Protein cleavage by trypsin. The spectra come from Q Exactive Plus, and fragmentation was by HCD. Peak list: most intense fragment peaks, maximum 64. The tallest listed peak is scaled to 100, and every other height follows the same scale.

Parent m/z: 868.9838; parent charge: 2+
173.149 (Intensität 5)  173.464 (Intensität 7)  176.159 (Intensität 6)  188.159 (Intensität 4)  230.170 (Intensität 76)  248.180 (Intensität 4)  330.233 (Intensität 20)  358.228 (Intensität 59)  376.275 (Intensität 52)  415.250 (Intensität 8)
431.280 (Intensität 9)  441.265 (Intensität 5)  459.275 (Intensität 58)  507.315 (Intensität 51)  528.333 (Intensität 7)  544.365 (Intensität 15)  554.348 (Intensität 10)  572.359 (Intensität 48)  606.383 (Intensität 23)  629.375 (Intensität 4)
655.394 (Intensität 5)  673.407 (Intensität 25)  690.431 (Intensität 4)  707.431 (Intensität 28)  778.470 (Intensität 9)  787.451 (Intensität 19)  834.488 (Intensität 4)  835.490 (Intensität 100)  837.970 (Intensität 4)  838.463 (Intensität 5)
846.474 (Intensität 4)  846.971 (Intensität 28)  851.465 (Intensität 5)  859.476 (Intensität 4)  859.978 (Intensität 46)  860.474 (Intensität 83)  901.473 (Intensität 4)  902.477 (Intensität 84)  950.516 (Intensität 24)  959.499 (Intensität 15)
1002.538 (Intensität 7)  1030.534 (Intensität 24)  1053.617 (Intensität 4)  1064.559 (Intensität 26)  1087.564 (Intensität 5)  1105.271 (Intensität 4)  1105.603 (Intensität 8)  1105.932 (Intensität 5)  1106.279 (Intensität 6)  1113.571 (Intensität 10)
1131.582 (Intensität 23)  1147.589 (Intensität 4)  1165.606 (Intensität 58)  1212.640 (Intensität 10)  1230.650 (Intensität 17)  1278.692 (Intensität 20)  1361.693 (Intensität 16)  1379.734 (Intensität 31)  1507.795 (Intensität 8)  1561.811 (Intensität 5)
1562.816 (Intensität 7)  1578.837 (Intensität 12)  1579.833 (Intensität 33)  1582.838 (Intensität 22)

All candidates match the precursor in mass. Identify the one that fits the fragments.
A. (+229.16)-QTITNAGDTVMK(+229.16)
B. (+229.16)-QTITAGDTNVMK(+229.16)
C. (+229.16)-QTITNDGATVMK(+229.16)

C; (+229.16)-QTITNDGATVMK(+229.16). b and y ions matched to peaks: 18 for A, 14 for B and 22 for C.

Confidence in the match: confident, 99%
Fragment assignments:
230.17 → intact tag
330.23 → a1+
358.23 → b1+
376.28 → y1+
431.28 → a2+
441.27 → b2-H2O+
459.28 → b2+
507.32 → y2+
544.37 → a3+
554.35 → b3-H2O+
572.36 → b3+
606.38 → y3+
655.39 → b4-H2O+
673.41 → b4+
707.43 → y4+
778.47 → y5+
787.45 → b5+
835.49 → y6+
859.98 → precursor-H2O++
860.47 → precursor-NH3++
902.48 → b6+
950.52 → y7+
959.50 → b7+
1002.54 → a8+
1030.53 → b8+
1064.56 → y8+
1113.57 → b9-H2O+
1131.58 → b9+
1147.59 → y9-H2O+
1165.61 → y9+
1212.64 → b10-H2O+
1230.65 → b10+
1278.69 → y10+
1361.69 → b11+
1379.73 → y11+